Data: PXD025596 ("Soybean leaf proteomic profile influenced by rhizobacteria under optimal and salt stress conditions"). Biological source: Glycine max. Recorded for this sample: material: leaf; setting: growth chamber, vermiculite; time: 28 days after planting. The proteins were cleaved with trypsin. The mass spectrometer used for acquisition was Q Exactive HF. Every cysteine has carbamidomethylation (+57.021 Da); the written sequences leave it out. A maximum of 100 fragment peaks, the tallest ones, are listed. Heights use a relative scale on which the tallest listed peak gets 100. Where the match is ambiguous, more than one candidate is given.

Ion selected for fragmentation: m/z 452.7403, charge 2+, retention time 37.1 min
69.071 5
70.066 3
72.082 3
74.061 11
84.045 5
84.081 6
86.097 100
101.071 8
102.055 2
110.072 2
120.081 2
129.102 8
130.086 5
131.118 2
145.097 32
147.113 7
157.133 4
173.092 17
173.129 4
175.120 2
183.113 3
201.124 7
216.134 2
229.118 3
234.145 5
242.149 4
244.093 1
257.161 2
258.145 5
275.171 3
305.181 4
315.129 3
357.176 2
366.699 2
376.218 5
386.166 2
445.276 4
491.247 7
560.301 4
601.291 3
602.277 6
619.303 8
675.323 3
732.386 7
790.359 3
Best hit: TAIQDAASK
Certainty: 99%
Elemental formula: C37H65N11O15
Mass error: -0.1 ppm
Matched intensity: 80%
Bonds covered: 7 of 8
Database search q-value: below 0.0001
Precursor neutral mass: 903.466 Da
Fragment assignments: 74.061 = a1; 84.045 = immonium Q-NH3; 84.081 = immonium K-NH3; 86.097 = immonium L/I; 101.071 = immonium Q; 129.102 = y1-H2O; 130.086 = y1-NH3; 145.097 = a2; 147.113 = y1; 173.092 = b2; 216.134 = y2-H2O; 234.145 = y2; 242.149 = int. IQ; 244.093 = int. QD; 305.181 = y3; 315.129 = int. QDA; 357.176 = int. IQD; 366.699 = y7 2+; 376.218 = y4; 386.166 = int. QDAA; 491.247 = y5; 601.291 = y6-H2O; 602.277 = y6-NH3; 619.303 = y6; 732.386 = y7